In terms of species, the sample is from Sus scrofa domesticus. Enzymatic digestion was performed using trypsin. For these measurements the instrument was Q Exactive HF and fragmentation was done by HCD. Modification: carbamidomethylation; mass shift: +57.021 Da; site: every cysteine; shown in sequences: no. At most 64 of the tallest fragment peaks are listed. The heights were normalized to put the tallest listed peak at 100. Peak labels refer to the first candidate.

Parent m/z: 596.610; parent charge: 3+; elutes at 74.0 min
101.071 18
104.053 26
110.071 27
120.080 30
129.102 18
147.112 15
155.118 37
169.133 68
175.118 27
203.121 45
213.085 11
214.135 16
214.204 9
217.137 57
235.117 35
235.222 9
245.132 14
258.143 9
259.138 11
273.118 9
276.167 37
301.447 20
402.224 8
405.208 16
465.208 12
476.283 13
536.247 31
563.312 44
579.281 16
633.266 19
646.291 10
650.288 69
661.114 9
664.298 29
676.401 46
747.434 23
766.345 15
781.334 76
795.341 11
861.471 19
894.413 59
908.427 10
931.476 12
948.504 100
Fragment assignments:
175.12,y1 +R
276.17,y2 +T
405.21,y3 +E
536.25,y4 +M
650.29,y5 +N
781.33,y6 +M
766.35,b7
894.41,b8 +Q
259.14,y2-NH3
633.27,y5-NH3
203.12,a2
465.21,PHTE internal
664.30,PHTEAQ internal
101.07,imm. Q
104.05,imm. M
110.07,imm. H
Candidates, best first:
  VMPHTEAQIMNMETR - high, 99%
Modifications: none
Formula: C73H122N22O24S3
Cleavages seen: 8 of 14
Stretches of unproven order: V1-A7
Apparently also in the isolation window: LMSNALSTVTR [z=2] - b2 245.13, y4 476.28, y5 563.31, y6 676.40, y7 747.43, y8 861.47, y9 948.50